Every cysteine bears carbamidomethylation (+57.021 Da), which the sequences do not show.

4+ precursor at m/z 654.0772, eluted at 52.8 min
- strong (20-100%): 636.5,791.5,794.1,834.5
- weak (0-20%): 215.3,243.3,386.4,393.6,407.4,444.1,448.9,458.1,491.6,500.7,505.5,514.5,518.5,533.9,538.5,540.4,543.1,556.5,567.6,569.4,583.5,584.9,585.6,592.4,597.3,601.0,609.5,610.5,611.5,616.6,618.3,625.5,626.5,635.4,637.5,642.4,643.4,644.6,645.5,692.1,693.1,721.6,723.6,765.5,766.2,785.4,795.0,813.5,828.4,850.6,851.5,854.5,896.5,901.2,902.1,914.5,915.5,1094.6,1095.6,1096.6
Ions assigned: 791.5 = y20+++, 794.1 = y13++, 636.5 = y5-NH3, 834.5 = y21+++, 850.6 = y14++, 901.2 = y15++, 637.5 = y5-NH3 iso1, 765.5 = y12++, 766.2 = y19-H2O+++, 692.1 = y11++, 914.5 = b8, 642.4 = y10++, 635.4 = y5-H2O, 813.5 = b7, 584.9 = y9++, 915.5 = b8 iso1, 896.5 = b8-H2O, 616.6 = b11++
Likeliest peptide: LEGEREVTLGFVDLMRDDYVEK (confident, 99%)
PTMs: none | Molecular formula: C114H181N29O39S | Monoisotopic mass: 2612.2792 Da | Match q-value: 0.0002 | Protein match: Ribulose bisphosphate carboxylase large chain (rbcL, P00877) | Observed mass: 2612.280 Da | Order not fixed by the main ion series: G3-V7, L14-K22

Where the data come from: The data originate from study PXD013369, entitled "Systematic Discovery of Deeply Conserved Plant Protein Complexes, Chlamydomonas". The material is from Chlamydomonas reinhardtii. Recorded for this sample: run type: fraction series; material: whole cells; fraction: 50. The protease used was trypsin. Fragmented using CID. Fragment m/z values are accurate only to about 0.5.